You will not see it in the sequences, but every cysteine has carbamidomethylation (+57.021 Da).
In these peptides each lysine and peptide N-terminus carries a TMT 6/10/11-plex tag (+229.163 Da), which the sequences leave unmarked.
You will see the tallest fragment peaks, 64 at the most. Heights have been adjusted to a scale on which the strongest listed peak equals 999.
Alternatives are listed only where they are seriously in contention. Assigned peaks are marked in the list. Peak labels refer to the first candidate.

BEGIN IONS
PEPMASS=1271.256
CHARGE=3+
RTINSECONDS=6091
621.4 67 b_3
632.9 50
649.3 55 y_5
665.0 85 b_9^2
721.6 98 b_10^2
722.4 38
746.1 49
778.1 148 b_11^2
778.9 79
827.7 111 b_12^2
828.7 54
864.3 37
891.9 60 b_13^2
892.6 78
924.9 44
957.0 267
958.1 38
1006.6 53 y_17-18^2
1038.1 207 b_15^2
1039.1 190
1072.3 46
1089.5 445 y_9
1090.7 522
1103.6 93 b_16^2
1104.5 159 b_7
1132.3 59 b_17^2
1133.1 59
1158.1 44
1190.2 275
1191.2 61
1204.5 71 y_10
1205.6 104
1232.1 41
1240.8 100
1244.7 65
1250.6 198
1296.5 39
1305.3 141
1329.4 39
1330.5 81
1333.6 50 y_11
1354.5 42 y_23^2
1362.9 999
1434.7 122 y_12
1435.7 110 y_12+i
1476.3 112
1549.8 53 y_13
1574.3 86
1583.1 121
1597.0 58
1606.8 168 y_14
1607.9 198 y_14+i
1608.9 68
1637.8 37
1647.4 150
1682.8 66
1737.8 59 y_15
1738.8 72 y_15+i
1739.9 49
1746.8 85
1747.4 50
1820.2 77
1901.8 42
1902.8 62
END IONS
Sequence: M[Oxidation]MLPPECSHLLVEEYMGDTEDPETLQAQFR, fair, 65% or MM[Oxidation]LPPECSHLLVEEYMGDTEDPETLQAQFR, speculative, 35%
The site of the modification is ambiguous.
Protein match: Pyrethroid hydrolase Ces2a (Ces2a, Q8QZR3) | Residues: 378-407 | Species: Mus musculus

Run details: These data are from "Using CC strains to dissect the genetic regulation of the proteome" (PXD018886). The sample material stems from Mus musculus. Sample details: material: liver; strain: Collaborative Cross inbred strains (mixed); mixed: 10 Collaborative Cross mice of both sexes plus pooled reference channel. Proteins were cut into peptides with trypsin. Instrument: Orbitrap Fusion Lumos, CID. Expect fragment mass errors of up to 0.5 m/z.